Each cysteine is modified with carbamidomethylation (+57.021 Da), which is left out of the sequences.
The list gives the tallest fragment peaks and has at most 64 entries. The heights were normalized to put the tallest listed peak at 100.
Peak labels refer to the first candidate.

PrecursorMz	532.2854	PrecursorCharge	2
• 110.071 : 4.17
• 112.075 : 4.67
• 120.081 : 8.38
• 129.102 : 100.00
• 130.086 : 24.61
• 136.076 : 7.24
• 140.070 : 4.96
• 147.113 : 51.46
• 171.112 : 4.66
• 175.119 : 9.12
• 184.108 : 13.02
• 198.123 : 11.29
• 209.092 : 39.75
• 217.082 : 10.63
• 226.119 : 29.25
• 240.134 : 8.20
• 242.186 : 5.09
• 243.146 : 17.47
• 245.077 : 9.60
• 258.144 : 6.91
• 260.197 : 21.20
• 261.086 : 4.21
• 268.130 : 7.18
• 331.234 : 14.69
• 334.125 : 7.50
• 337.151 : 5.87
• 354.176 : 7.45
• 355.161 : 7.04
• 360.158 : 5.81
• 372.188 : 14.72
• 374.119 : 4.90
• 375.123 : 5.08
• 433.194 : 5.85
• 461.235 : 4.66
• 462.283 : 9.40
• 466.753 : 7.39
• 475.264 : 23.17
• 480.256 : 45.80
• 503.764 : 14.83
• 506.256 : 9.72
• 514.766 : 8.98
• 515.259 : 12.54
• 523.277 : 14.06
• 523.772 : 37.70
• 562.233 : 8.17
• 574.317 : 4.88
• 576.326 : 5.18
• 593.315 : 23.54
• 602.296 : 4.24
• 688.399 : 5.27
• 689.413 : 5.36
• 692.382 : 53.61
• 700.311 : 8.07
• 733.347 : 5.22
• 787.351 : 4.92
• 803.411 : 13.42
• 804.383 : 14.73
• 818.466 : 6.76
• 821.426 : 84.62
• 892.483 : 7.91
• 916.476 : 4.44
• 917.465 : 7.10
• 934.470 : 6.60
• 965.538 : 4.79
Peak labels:
* 147.113 = y1
* 260.197 = y2
* 331.234 = y3
* 593.315 = y5
* 692.382 = y6
* 821.426 = y7
* 475.264 = y8²⁺
* 243.146 = b2
* 372.188 = b3
* 602.296 = b5
* 917.465 = b8
* 129.102 = y1-H2O
* 130.086 = y1-NH3
* 242.186 = y2-H2O
* 803.411 = y7-H2O
* 466.753 = y8-NH3²⁺
* 226.119 = b2-NH3
* 354.176 = b3-H2O
* 355.161 = b3-NH3
* 787.351 = b7-NH3
* 523.277 = parent-H2O²⁺
* 523.772 = parent-NH3²⁺
* 240.134 = int KE-H2O
* 258.144 = int KE
* 334.125 = int MMA
* 360.158 = int EVM
* 433.194 = int VMMA
Peptide matches:
1) NKEVMMALK [0.99]
Formula: C45H82N12O13S2; Intensity explained: 63%; Bonds covered: 8 of 8; Precursor neutral mass: 1062.556 Da; Order not fixed by the main ion series: none

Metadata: MS2 fragmentation method: HCD. No biological sample was used; the peptides were synthesised.